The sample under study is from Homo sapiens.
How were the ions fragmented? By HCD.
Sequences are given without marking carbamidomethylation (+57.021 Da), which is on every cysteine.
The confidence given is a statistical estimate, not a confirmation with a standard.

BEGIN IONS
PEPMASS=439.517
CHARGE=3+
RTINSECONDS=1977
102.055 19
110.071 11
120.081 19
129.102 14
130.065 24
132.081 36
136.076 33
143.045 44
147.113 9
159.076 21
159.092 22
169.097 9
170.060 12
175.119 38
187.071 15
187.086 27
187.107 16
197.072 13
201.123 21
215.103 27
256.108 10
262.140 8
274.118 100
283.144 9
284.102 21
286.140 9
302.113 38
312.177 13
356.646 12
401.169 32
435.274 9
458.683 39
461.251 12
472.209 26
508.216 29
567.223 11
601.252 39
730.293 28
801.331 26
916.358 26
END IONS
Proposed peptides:
#1 DWVDAEECHR [very strong]
Theoretical neutral mass: 1315.5251 Da | Intensity explained: 65% | Protein: Hepatocyte growth factor-regulated tyrosine kinase substrate (HGS, O14964) | Location: 159-168
Fragment annotation: 274.118 a2, 458.683 y7 2+, 601.252 y4, 302.113 b2, 175.119 y1, 401.169 y6 2+, 508.216 y8 2+, 730.293 y5, 215.103 int VD, 472.209 y3, 801.331 y6, 916.358 y7, 159.092 imm W, 159.076 int DA-CO, 284.102 b2-H2O, 102.055 imm E, 187.107 int VD-CO, 187.071 int DA, 312.177 y2, 356.646 y5-H2O 2+, 110.071 imm H, 286.140 int VDA